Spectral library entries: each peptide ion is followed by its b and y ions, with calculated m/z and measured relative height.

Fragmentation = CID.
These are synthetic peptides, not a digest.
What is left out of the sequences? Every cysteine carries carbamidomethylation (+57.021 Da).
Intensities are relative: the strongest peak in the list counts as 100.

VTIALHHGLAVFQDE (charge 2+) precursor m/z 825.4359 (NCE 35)
385.245	2	b4
391.146	16	y3
471.780	2	b9^2
498.329	2	b5
507.298	17	b10^2
538.214	24	y4
556.832	22	b11^2
630.367	16	b12^2
633.317	1	y11^2
635.388	7	b6
637.283	8	y5
668.836	5	y12^2
694.396	55	b13^2
708.320	8	y6
725.378	7	y13^2
751.909	100	b14^2
772.446	16	b7
775.902	4	y14^2
829.468	2	b8
878.425	5	y8
942.552	28	b9
1013.589	37	b10
1015.484	10	y9
1112.657	98	b11
1152.543	12	y10
1259.726	29	b12
1265.627	6	y11
1336.664	4	y12
1387.784	3	b13

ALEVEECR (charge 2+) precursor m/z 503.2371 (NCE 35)
175.119	9	y1
185.128	44	b2
297.121	4	y4^2
314.171	48	b3
335.150	22	y2
411.177	41	y6^2
413.239	42	b4
464.192	48	y3
467.719	11	y7^2
542.282	22	b5
593.235	100	y4
671.325	9	b6
692.303	98	y5
821.346	88	y6
831.355	6	b7

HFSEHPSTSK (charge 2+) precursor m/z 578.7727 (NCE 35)
234.145	2	y2
285.135	31	b2
335.193	6	y3
368.164	3	b6^2
372.167	2	b3
411.680	2	b7^2
422.225	2	y4
436.709	5	y8^2
462.204	4	b8^2
501.209	65	b4
505.720	17	b9^2
510.243	57	y9^2
519.277	64	y5
638.268	59	b5
656.336	21	y6
735.321	1	b6
785.379	39	y7
872.411	100	y8
923.401	13	b8
1010.433	9	b9
1019.479	51	y9

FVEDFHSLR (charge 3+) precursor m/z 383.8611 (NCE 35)
247.144	27	b2
256.651	2	y4^2
330.185	53	y5^2
375.235	7	y3
376.187	2	b3
452.220	100	y7^2
491.214	13	b4
501.754	35	y8^2
512.294	1	y4